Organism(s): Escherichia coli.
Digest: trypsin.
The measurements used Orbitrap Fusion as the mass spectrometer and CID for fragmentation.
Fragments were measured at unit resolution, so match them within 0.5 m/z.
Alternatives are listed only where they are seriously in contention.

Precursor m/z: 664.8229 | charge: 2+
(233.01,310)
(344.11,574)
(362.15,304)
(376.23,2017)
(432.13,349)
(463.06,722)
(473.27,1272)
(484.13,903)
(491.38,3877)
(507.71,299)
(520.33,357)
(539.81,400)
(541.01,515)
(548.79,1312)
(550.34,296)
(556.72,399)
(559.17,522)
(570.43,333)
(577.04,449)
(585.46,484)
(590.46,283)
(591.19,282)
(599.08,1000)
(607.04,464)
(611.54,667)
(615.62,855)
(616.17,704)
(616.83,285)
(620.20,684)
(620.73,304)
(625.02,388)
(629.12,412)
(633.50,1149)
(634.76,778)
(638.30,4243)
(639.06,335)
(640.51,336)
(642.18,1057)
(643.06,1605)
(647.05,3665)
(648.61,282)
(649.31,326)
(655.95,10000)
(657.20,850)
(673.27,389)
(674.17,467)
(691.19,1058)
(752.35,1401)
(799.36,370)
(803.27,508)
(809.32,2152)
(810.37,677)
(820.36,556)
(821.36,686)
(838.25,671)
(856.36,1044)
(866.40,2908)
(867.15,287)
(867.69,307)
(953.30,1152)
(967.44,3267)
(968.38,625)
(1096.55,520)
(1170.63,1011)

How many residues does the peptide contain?
Length: 10 residues.

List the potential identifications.
MTETGGNFDK[TMT6plex]
Certainty: 0.99
Alternative assignments: none

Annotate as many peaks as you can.
376.23 y(1); 491.38 y(2); 638.30 y(3); 752.35 y(4); 809.32 y(5); 866.40 y(6); 967.44 y(7); 484.13 y(7)²⁺; 1096.55 y(8); 548.79 y(8)²⁺; 233.01 b(2); 362.15 b(3); 463.06 b(4); 577.04 b(6); 691.19 b(7); 838.25 b(8); 953.30 b(9); 473.27 y(2)-H2O; 344.11 b(3)-H2O; 559.17 b(6)-H2O; 673.27 b(7)-H2O; 674.17 b(7)-NH3; 820.36 b(8)-H2O; 655.95 prec-H2O²⁺; 968.38 y(7) iso1

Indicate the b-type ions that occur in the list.
b2, b3, b4, b6, b7, b8 and b9.

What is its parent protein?
3-hydroxydecanoyl-[acyl-carrier-protein] dehydratase (fabA, P0A6Q4), residues 43 to 52.

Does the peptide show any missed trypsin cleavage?
The peptide contains none.

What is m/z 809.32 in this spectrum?
Peak m/z 809.32 -> y(5): the last 5 residues (GNFDK), charge 1+.